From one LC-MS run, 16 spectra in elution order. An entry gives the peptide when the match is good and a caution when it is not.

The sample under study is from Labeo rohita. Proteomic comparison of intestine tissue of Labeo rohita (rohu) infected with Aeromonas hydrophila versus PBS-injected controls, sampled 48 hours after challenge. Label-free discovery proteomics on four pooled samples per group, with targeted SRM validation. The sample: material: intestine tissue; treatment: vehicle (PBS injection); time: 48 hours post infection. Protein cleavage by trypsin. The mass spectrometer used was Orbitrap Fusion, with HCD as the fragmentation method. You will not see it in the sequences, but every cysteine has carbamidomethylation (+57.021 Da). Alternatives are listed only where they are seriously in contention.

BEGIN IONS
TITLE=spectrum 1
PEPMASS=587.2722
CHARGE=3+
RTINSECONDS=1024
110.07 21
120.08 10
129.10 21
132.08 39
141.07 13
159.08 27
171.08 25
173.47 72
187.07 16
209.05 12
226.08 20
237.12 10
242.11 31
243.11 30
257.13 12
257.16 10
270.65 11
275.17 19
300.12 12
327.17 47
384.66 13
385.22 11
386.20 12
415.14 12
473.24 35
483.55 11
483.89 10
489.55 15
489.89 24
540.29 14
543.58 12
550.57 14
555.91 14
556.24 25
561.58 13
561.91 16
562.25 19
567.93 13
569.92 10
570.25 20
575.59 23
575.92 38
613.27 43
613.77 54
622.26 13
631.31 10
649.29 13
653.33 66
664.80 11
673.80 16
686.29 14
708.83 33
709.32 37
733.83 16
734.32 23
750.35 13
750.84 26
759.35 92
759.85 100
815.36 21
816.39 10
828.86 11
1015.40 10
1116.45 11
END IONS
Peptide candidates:
- NQTAERDEFEHQQK 90%
Marked peaks: y12^2 13C (759.85), y12^2 (759.35), y11^2 13C (709.32), y11^2 (708.83), b2 (243.11), y12-NH3^2 (750.84), y1-H2O (129.10), imm H (110.07), b7 (815.36), b2-NH3 (226.08), y2 (275.17), y4 (540.29), y12-H2O^2 (750.35), y3-NH3 (386.20), y3-H2O (385.22), y4^2 (270.65), y2-H2O (257.16), y6 (816.39), imm F (120.08)

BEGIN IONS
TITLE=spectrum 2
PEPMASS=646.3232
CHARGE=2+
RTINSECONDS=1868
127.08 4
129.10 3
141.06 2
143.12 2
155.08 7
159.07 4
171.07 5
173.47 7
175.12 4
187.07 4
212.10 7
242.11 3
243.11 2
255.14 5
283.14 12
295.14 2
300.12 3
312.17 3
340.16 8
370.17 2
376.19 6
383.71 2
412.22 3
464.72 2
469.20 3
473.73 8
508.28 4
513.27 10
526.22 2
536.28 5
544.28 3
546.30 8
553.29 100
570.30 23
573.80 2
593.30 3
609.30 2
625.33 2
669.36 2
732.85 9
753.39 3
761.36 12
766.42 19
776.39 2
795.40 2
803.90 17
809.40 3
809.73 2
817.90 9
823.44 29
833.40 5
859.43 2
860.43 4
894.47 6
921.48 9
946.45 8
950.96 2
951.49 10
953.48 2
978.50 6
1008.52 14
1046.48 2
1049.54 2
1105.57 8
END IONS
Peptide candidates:
- GPSGPAGTPGPPGSR 65%
Marked peaks: y6 (570.30), b10-H2O (761.36), y5 (513.27), b2 (155.08), y8-NH3^2 (376.19), y1 (175.12), a2 (127.08), b3 (242.11), y14-NH3^2 (609.30)

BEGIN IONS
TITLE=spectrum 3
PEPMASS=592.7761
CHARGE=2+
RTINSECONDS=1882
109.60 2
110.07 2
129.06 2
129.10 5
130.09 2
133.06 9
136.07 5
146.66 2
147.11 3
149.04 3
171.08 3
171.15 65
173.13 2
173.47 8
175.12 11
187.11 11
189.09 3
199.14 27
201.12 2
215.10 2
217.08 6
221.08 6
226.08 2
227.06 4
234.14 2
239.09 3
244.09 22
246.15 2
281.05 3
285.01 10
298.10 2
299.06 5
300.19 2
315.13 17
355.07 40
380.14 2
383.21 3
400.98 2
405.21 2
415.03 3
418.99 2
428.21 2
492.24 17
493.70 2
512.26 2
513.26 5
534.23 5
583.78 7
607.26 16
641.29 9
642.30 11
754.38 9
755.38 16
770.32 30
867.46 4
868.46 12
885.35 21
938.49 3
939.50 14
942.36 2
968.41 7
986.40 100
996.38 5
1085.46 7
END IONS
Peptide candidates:
- VVTDYDSTER 99%
Marked peaks: y8 (986.40), a2 (171.15), y6 (770.32), b2 (199.14), y7 (885.35), y4 (492.24), y5 (607.26), y1 (175.12), y9 (1085.46), int TD (217.08), imm Y (136.07), y9-H2O^2 (534.23), int ST-H2O (171.08), int ST (189.09), b3 (300.19), int VT (201.12), int TDY (380.14), y8^2 (493.70), int VT-CO (173.13), y3 (405.21)

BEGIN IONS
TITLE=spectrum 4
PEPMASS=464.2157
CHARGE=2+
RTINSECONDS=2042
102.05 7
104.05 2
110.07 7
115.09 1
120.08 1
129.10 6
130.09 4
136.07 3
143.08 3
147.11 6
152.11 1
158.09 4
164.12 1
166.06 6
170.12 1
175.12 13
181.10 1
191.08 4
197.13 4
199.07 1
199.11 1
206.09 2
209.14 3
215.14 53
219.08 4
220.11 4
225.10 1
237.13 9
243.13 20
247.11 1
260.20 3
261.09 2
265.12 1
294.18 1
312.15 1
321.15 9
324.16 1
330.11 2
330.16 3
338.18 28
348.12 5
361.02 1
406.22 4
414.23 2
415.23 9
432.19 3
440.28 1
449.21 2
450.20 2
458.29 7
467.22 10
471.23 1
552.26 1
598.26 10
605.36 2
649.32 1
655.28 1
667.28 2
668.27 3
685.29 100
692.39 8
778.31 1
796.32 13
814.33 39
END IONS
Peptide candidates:
- LESMEYR 99%
Marked peaks: y5 (685.29), a2 (215.14), y6 (814.33), y2 (338.18), b2 (243.13), y6-H2O (796.32), y1 (175.12), y4 (598.26), y3 (467.22), y2-NH3 (321.15), imm E (102.05), int ESM (348.12), int SM-CO (191.08), y1-NH3 (158.09), int SM (219.08), imm Y (136.07), y5-NH3 (668.27), b3 (330.16), y5-H2O (667.28), int ESM-H2O (330.11), y3-NH3 (450.20), int ME (261.09), y3-H2O (449.21), imm M (104.05), b3-H2O (312.15)
Likely also present: VHSFPTLK (2+, m/z 464.77): y1 (147.11), b2 (237.13), y2 (260.20), b3 (324.16), y4 (458.29), b4 (471.23), y5 (605.36), y6 (692.39)

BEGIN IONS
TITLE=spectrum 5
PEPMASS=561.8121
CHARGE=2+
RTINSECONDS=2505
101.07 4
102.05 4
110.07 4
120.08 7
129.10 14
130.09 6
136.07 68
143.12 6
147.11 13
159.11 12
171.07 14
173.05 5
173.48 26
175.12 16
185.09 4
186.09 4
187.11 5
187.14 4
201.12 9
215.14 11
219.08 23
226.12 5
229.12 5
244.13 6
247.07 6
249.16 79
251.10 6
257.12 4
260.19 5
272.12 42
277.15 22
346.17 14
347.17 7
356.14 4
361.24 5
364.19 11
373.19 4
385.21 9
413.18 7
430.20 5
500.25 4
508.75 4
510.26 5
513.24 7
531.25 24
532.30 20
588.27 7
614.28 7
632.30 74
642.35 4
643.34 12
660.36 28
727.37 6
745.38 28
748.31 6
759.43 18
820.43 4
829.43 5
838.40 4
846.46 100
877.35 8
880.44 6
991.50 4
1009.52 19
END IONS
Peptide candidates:
- LYSVQGNTLK 99%
Marked peaks: y8 (846.46), a2 (249.16), imm Y (136.07), y6 (660.36), b2 (277.15), y5 (532.30), y9 (1009.52), y7 (759.43), b3-H2O (346.17), y1-H2O (129.10), y1 (147.11), y6-NH3 (643.34), int SV-CO (159.11), int TL (215.14), b3 (364.19), y1-NH3 (130.09), int YS (251.10), y8-NH3 (829.43), int SV (187.11), y3 (361.24), y2 (260.19), y6-H2O (642.35), int TL-CO (187.14), y9-H2O (991.50), int QG (186.09), imm Q (101.07)

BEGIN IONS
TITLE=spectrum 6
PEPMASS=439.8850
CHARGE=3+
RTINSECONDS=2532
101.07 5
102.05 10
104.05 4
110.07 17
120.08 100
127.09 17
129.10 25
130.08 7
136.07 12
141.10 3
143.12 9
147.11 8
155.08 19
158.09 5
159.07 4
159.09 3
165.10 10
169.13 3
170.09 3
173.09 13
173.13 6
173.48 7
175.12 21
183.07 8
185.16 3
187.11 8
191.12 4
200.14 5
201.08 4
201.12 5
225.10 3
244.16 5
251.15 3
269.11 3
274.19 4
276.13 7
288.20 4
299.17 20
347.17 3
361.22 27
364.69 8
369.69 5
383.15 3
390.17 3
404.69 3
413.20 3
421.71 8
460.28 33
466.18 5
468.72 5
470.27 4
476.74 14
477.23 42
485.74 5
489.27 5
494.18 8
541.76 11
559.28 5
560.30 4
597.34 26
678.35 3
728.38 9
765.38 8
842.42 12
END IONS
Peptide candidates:
- EAFQNMHVSVR 99%
Marked peaks: imm F (120.08), y8-NH3^2 (477.23), y4 (460.28), y3 (361.22), y5 (597.34), y1 (175.12), y5^2 (299.17), imm H (110.07), y8-H2O^2 (476.74), a2 (173.09), y7 (842.42), a1 (102.05), y6 (728.38), b2-H2O (183.07), y6^2 (364.69), int VS (187.11), y7^2 (421.71), int FQ (276.13), y8^2 (485.74), imm Q (101.07), y9^2 (559.28), y1-NH3 (158.09), imm M (104.05), b2 (201.08), y2 (274.19), int MH (269.11), y7-NH3^2 (413.20), int FQN (390.17), int NMH (383.15), int AFQ (347.17)

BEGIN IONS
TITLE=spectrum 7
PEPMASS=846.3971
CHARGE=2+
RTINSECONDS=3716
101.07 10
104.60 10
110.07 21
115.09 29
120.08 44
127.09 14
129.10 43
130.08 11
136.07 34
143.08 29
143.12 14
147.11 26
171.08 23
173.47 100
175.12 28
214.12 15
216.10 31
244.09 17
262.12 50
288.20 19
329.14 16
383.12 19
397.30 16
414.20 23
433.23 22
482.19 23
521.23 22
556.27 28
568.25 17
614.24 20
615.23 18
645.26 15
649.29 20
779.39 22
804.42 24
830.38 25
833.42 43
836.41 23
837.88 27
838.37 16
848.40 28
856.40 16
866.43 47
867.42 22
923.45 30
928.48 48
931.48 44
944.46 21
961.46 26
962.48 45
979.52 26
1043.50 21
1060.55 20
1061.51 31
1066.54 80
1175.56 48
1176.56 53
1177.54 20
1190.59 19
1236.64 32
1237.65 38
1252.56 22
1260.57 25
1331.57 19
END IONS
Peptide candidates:
- QSDSVDVQALQNEMK 99%
Marked peaks: y10 13C (1176.56), y10 (1175.56), y7 (833.42), y1-H2O (129.10), b2 (216.10), p-NH3^2 (837.88), y1 (147.11), y8 (961.46), int DVQA (414.20), y4 (521.23), y8-NH3 (944.46), b10 (1043.50), b6-H2O (614.24), y9 (1060.55), y5 (649.29), b6-NH3 (615.23), y1-NH3 (130.08), a1 (101.07)
Likely also present: AAADQGLSLSAQFSAQK (2+, m/z 846.93): b2 (143.08), b3 (214.12), b4 (329.14), y4 (433.23), y8 (866.43), y9 (979.52)

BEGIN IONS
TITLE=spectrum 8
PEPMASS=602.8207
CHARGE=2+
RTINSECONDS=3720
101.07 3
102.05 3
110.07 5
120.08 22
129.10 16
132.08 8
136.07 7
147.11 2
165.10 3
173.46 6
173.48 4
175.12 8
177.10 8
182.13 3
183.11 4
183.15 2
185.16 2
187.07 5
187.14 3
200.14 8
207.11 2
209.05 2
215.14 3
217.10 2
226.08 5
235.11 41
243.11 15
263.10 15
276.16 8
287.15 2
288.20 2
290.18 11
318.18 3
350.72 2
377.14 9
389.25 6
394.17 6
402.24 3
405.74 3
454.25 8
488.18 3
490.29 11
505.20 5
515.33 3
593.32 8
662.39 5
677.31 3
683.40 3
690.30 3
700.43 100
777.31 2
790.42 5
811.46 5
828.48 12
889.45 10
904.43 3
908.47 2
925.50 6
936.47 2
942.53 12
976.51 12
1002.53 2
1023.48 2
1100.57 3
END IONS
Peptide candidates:
- DFNQPLTITR 99%
Marked peaks: y6 (700.43), a2 (235.11), imm F (120.08), b2 (263.10), int NQ (243.11), y7 (828.48), y8 (942.53), y4 (490.29), b3 (377.14), y1 (175.12), y2 (276.16), y3 (389.25), y8-NH3 (925.50), y7-NH3 (811.46), b4 (505.20), b4-NH3 (488.18), y7-H2O^2 (405.74), imm Q (101.07), int LT-CO (187.14), int LT (215.14), y6-NH3 (683.40), y6^2 (350.72)
Likely also present: QVGEQFLNIR (2+, m/z 602.33): y2 (288.20), y3 (402.24), y4 (515.33), y5 (662.39), y8 (976.51)

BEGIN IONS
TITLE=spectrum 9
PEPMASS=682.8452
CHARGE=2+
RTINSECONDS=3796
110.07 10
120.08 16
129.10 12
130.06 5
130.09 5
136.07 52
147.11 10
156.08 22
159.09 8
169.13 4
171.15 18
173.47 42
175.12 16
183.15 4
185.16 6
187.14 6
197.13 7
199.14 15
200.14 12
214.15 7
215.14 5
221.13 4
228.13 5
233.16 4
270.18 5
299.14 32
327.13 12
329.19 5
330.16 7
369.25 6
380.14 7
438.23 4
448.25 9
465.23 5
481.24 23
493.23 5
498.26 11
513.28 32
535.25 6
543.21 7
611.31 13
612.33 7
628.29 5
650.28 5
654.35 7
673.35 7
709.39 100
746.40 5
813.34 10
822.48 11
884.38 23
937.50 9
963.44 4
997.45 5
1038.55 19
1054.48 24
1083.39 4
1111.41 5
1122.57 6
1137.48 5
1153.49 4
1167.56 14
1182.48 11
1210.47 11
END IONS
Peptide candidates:
- YYTDLPVPSPGR 99%
Marked peaks: y7 (709.39), imm Y (136.07), y5 (513.28), a2 (299.14), y10 (1038.55), y1 (175.12), b2 (327.13), y8 (822.48), y9 (937.50), b4 (543.21), int YTD (380.14), int TDL (330.16), int YTDL (493.23), y3 (329.19)
Likely also present: VVIGIAYDCVEK (2+, m/z 683.36): y1 (147.11), b2 (199.14), b4 (369.25), y4 (535.25), y5 (650.28), y6 (813.34), y7 (884.38), y8 (997.45), y9 (1054.48), y10 (1167.56)

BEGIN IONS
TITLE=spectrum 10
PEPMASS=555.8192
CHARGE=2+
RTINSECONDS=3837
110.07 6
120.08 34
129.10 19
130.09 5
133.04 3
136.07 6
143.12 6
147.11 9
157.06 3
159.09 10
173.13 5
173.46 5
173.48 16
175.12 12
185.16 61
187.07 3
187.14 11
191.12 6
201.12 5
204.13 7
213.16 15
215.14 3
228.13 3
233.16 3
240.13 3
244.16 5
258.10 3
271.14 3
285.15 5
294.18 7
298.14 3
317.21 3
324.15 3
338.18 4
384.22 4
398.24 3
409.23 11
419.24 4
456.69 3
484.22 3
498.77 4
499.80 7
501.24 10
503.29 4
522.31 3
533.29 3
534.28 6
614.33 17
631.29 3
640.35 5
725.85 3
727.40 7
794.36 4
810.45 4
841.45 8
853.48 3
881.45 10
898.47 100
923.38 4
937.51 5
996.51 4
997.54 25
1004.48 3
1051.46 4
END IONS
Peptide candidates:
- IVGNLLYYR 99%
Marked peaks: y7 (898.47), a2 (185.16), y8 (997.54), y4 (614.33), b2 (213.16), y1 (175.12), y3 (501.24), y7-NH3 (881.45), y6 (841.45), y5 (727.40), imm Y (136.07), int GNL (285.15), y2 (338.18), b4 (384.22), int NL (228.13), int VGN (271.14), int GNLL (398.24), y3-NH3 (484.22)

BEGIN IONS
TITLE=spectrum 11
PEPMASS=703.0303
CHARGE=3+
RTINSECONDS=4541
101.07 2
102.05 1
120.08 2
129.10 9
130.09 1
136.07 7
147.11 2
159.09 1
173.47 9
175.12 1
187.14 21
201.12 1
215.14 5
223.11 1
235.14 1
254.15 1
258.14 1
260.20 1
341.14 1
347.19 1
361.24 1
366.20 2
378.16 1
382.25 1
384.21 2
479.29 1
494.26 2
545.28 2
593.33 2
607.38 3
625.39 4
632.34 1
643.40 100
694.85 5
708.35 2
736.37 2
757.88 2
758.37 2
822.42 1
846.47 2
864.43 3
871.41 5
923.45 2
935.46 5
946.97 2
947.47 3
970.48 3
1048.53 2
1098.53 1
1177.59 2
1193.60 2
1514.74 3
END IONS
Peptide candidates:
- TLSYKPGVYQVYDVFAEK 99%
Marked peaks: a2 (187.14), y1-H2O (129.10), imm Y (136.07), y7 (871.41), b2 (215.14), y8 (970.48), y16^2 13C (947.47), b13 (1514.74), y6 (708.35), imm F (120.08), b13^2 13C (758.37), b5 (593.33), b13^2 (757.88), imm Q (101.07), y16^2 (946.97), b8 (846.47), y1 (147.11), y4 (494.26), y3 (347.19), y2-H2O (258.14), int PGV (254.15), int VYD (378.16), y9 (1098.53), y1-NH3 (130.09), imm E (102.05)

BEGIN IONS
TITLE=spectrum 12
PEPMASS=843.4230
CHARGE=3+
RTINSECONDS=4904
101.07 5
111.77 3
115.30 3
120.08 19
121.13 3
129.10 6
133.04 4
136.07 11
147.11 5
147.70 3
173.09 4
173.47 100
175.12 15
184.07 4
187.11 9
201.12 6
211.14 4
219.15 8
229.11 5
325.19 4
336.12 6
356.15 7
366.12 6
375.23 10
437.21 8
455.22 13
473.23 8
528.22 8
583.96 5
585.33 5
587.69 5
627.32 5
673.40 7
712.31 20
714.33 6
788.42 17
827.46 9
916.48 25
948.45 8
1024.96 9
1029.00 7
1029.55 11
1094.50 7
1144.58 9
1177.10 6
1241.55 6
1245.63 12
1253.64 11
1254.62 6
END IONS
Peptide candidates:
- TAGGSVPSPSDLDVTDIQDNALTVR 90%
Marked peaks: y8 (916.48), y7 (788.42), y1 (175.12), b6-H2O (455.22), y11 (1245.63), y3 (375.23), y10 (1144.58), b6 (473.23), int PSDLD (528.22), y6 (673.40), b5-H2O (356.15), imm Q (101.07), b2 (173.09)

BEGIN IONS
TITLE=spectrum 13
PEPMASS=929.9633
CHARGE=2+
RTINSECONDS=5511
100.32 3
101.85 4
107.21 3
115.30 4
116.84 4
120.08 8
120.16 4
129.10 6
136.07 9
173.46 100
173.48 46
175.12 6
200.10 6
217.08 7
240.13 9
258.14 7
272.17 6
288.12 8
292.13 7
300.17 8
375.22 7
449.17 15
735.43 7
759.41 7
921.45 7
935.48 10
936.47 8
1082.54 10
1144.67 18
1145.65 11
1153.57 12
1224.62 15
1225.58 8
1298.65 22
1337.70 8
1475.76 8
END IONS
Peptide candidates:
- AYSEALAAFGDGALFVEK 90%
Marked peaks: y12 (1224.62), y11 (1153.57), y10 (1082.54), y9 (935.48), imm Y (136.07), imm F (120.08), y13 (1337.70), int SEA (288.12), y2-H2O (258.14), p-NH3^2 (921.45), y3 (375.22), y1-H2O (129.10)

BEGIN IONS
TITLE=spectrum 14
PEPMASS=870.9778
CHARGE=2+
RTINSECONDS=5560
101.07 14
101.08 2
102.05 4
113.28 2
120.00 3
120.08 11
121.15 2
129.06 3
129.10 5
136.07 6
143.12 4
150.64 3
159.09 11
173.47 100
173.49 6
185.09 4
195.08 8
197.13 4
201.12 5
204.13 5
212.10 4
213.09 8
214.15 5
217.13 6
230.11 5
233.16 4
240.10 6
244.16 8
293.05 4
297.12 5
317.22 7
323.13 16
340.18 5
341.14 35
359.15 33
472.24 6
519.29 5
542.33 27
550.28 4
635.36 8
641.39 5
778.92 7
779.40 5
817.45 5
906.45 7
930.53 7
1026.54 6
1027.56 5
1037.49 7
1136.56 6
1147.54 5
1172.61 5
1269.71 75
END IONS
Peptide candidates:
- ETQIPLELNAIFQPK 90%
Marked peaks: y11 (1269.71), b3-H2O (341.14), b3 (359.15), imm Q (101.07), imm F (120.08), y11^2 (635.36), y2 (244.16), b2-H2O (213.09), y8 (930.53), b4 (472.24), y4 (519.29), int PLE (340.18), y1-H2O (129.10), y7 (817.45), a1 (102.05)

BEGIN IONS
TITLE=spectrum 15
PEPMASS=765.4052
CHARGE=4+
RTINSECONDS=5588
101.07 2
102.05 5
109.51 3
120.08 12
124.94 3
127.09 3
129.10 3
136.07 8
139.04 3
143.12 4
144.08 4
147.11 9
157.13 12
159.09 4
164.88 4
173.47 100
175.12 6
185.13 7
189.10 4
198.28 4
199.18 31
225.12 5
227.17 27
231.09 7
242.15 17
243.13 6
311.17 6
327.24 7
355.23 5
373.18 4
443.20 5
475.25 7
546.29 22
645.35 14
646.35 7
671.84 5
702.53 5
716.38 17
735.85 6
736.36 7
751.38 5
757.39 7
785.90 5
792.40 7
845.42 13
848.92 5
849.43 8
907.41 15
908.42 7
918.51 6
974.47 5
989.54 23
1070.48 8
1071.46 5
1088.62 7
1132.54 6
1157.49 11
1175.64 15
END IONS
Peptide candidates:
- IIFPTAEDKDQELITVIGTEEAVAEAQK 90%
Marked peaks: a2 (199.18), b2 (227.17), y5 (546.29), y7 (716.38), int AVA (242.15), y6 (645.35), y8 (845.42), imm F (120.08), y1 (147.11), b15-NH3^2 (849.43), y4 (475.25), y11 (1132.54), y9 (974.47), imm E (102.05), y1-H2O (129.10), imm Q (101.07)

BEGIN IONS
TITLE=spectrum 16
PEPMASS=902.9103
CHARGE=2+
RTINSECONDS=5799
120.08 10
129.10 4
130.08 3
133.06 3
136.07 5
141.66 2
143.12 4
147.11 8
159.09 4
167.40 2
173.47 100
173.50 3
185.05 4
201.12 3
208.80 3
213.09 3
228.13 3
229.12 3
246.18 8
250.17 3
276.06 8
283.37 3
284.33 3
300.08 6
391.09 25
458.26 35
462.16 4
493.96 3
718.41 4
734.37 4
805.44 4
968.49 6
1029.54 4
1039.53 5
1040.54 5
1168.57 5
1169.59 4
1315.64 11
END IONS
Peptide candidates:
- DCDVFEAYSFIPDVK 99%
Marked peaks: y4 (458.26), b3 (391.09), y11 (1315.64), imm F (120.08), b2 (276.06), y1 (147.11), y2 (246.18), y8 (968.49), y9 13C (1040.54), imm Y (136.07), y10 (1168.57), y9 (1039.53), y1-H2O (129.10), y6 (718.41), y7 (805.44), int PD (213.09), y1-NH3 (130.08)